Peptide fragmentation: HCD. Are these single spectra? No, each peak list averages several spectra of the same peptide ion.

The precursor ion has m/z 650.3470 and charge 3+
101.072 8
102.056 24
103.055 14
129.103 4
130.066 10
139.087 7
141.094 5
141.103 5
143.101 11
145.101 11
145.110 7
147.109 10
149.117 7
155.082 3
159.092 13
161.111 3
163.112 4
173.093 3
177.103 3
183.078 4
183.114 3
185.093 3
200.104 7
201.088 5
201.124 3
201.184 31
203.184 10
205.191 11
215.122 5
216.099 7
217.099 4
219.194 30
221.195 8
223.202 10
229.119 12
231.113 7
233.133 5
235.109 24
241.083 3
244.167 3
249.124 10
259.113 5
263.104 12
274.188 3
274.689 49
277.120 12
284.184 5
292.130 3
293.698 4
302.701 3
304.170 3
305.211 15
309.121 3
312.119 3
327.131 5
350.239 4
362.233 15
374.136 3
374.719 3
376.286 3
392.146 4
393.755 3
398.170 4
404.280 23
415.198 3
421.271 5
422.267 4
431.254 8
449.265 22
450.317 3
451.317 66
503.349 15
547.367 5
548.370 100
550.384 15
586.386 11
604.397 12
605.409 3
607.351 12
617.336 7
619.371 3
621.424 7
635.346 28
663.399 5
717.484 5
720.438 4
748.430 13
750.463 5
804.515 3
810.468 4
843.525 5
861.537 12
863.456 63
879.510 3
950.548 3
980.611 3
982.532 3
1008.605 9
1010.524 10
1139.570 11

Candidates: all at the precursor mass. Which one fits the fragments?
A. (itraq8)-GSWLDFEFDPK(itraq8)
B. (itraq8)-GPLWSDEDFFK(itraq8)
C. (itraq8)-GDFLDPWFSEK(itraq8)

Which one? A, (itraq8)-GSWLDFEFDPK(itraq8). In terms of matched b and y ions, the counts are 12 for A, 2 for B and 2 for C.

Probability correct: 0.99
Annotated peaks: y(1) +K(itraq8) 451.317, y(2) +P 548.370, y(2)(2+) 274.689, y(3) +D 663.399, y(4) +F 810.468, b(1) +(itraq8)-G 362.233, b(2) +S 449.265, b(3) +W 635.346, b(4) +L 748.430, b(5) +D 863.456, b(6) +F 1010.524, b(7) +E 1139.570, b(2)-18 431.254, b(3)-18 617.336, a(2) 421.271, a(3) 607.351, a(4) 720.438, a(6) 982.532, int. LD-28 201.124, int. LD 229.119, int. DF-28 235.109, int. FE-28 249.124, int. FE-18 259.113, int. DF 263.104, int. FE 277.120, int. DFE-18 374.136, int. DFE 392.146, int. WLD 415.198, immonium E 102.056, immonium W 159.092, cleaved tag 305.211